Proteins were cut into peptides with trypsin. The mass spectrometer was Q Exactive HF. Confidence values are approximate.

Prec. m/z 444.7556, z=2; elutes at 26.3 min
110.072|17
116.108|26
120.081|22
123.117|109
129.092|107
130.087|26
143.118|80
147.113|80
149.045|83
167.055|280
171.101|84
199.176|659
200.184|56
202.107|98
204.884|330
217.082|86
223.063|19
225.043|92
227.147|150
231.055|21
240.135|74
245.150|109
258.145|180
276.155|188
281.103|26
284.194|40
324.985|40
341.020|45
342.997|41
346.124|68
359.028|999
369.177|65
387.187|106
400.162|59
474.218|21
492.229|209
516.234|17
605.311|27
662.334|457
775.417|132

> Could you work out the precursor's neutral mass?
That works out to 887.497 Da: (m/z − 1.00728) × 2.

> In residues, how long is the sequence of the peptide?
8 residues long.

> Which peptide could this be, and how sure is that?
- LLGISEEK: almost certain, 99%

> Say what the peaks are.
130.09	y1-NH3
147.11	y1
258.15	y2-H2O
276.16	y2
284.19	b3
346.12	internal-SEE
387.19	y3-H2O
474.22	y4-H2O
492.23	y4
605.31	y5
662.33	y6
775.42	y7

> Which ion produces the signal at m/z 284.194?
m/z 284.194 corresponds to b3, i.e. the first 3 residues (LLG), charge 1+.

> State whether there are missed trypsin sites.
Zero missed sites.

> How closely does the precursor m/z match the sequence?
Calc. m/z 444.7555, error +0.3 ppm.

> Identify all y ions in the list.
y1, y2, y4, y5, y6 and y7.